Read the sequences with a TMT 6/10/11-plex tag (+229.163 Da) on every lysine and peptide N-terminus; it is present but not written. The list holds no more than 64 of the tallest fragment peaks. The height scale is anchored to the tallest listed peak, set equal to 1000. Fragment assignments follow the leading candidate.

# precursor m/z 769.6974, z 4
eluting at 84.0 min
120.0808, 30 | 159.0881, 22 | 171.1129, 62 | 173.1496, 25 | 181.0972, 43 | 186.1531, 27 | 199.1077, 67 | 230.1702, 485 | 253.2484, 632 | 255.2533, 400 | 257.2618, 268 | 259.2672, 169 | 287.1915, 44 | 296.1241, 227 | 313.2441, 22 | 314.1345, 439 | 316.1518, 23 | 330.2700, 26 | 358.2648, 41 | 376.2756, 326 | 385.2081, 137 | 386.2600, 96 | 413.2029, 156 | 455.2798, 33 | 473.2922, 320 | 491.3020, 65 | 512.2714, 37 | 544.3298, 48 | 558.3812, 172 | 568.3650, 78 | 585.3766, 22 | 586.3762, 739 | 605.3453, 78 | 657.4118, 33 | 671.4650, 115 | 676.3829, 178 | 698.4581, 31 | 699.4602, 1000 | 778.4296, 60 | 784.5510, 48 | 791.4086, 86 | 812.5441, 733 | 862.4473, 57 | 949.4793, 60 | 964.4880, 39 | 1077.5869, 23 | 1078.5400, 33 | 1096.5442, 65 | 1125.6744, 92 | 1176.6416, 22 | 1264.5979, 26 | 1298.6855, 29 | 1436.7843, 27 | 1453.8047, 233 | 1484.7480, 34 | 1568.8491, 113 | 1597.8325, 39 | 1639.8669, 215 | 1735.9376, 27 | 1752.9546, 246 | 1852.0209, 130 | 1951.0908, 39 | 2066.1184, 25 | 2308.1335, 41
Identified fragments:
699.4602  b5+
586.3762  b4+
812.5441  b6+
230.1702  intact tag
314.1345  internal-PTD
376.2756  y1+
473.2922  b3+
1752.9546  y12+
1453.8047  y9+
296.1241  internal-PTD-H2O
1639.8669  y11+
676.3829  y4+
558.3812  a4+
413.2029  internal-PTDV
1852.0209  y13+
671.4650  a5+
386.2600  b2+
1125.6744  b9+
791.4086  y5+
605.3453  y3+
568.3650  b4-H2O+
199.1077  internal-PT
491.3020  y2+
1096.5442  y8+
171.1129  internal-PT-CO
949.4793  y7+
862.4473  y6+
784.5510  a6+
544.3298  internal-ADK
287.1915  b1+
181.0972  internal-PT-H2O
358.2648  a2+
1951.0908  y14+
512.2714  internal-PTDVV
657.4118  internal-IADK
1078.5400  y8-H2O+
455.2798  b3-H2O+
120.0808  F immonium
1436.7843  y9-NH3+
1735.9376  y12-NH3+
2066.1184  y15+
316.1518  internal-TDV
Possible peptides: {"GVSLLLPTDVVIADKFSADANDK": "99%"}
Modified residues: only the fixed ones | Elemental formula: C130[13C]12H234N29[15N]3O42 | Monoisotopic mass: 3074.7472 Da | Error: +4.3 ppm | Cleavages seen: 20 of 22 | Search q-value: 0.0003 | Neutral mass: 3074.760 Da

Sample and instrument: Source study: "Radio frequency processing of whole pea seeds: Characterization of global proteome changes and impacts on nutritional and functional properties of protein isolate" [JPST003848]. The sample derives from Lathyrus oleraceus subsp. oleraceus. The sample: material: seed protein isolate. Protein cleavage by trypsin. The data come from Q Exactive.